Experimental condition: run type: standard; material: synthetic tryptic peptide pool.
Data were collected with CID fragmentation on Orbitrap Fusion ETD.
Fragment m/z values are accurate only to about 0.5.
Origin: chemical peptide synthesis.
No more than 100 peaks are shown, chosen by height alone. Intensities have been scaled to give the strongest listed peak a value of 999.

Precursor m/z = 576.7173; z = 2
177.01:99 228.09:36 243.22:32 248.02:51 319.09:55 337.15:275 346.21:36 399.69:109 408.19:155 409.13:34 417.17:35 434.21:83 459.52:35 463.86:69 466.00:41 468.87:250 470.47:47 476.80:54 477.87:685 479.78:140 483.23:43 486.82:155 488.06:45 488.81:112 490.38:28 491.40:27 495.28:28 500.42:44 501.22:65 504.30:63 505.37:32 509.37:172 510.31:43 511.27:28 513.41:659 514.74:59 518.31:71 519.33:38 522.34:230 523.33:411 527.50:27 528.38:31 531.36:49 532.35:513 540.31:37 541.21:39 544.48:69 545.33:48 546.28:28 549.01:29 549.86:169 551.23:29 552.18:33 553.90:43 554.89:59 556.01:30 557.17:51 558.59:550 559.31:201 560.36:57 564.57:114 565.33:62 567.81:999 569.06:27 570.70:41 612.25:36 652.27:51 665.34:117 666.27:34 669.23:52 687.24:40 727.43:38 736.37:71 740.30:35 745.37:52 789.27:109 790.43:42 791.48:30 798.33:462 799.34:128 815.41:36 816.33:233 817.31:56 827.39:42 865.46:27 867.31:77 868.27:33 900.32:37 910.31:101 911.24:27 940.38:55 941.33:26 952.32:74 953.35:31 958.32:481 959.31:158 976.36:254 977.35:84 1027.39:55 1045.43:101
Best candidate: EAYHEGEC(+57.02)SA (high)
Monoisotopic mass: 1151.4190 Da; Mass error: +0.9 ppm; Matched intensity: 44%; Cleavages seen: 8 of 9; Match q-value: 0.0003; Cleavage: one end was not made by the enzyme; Residues the ladder does not order: E1-A2
Marked peaks: 177.01 = y2; 337.15 = y3; 523.33 = y5; 652.27 = y6; 789.27 = y7; 952.32 = y8; 501.22 = b4; 687.24 = b6; 816.33 = b7; 976.36 = b8; 488.81 = b8(2+); 532.35 = b9(2+); 319.09 = y3-H2O; 346.21 = b3-H2O; 483.23 = b4-H2O; 612.25 = b5-H2O; 669.23 = b6-H2O; 798.33 = b7-H2O; 958.32 = b8-H2O; 1045.43 = b9-H2O; 567.81 = precursor-H2O(2+); 790.43 = y7 M+1; 799.34 = b7-H2O M+1; 817.31 = b7 M+1; 953.35 = y8 M+1; 959.31 = b8-H2O M+1; 977.35 = b8 M+1